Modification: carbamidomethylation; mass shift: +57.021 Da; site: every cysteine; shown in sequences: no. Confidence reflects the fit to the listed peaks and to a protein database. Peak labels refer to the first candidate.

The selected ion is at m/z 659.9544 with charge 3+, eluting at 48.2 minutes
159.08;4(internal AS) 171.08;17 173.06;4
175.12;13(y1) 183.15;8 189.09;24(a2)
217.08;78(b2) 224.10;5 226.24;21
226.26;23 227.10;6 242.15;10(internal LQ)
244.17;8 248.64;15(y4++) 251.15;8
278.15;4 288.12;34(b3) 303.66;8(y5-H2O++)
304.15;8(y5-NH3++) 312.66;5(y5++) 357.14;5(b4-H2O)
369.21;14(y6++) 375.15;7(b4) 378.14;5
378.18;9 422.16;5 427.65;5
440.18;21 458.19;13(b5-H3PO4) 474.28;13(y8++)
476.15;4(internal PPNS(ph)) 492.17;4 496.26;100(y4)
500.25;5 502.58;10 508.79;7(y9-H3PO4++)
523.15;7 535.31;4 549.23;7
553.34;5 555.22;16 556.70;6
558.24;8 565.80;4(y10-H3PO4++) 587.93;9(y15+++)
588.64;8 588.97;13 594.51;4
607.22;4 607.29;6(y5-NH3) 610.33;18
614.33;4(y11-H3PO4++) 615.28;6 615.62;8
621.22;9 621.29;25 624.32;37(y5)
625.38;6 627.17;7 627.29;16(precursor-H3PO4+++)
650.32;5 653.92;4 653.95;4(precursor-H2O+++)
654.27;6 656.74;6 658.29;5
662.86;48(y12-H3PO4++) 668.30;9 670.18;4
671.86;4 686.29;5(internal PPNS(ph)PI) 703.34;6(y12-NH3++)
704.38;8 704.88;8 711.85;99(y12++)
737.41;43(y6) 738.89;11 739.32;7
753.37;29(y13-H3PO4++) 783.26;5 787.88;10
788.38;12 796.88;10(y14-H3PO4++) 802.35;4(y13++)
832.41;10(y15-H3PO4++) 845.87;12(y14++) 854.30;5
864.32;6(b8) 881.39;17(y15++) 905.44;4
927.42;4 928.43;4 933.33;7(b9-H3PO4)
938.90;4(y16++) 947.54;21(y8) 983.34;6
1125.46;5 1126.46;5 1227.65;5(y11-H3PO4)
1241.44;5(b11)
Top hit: TDAST(ph)PPNS(ph)PILQPSHR
Posterior probability: 99%
Theoretical neutral mass: 1976.8394 Da; Precursor mass error: +1.0 ppm; Measured neutral mass: 1976.841 Da

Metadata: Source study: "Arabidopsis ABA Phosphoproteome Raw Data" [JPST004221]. The sample comes from Arabidopsis thaliana. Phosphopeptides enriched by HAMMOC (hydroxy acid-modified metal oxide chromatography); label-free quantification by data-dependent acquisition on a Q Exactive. The sample: strain: Col-0; genotype: wild type; material: shoot; treatment: abscisic acid (ABA); dose: 50 µM; time: 90 min; extract: phosphopeptide enrichment (HAMMOC). enzyme=trypsin. Instrument: Q Exactive, HCD.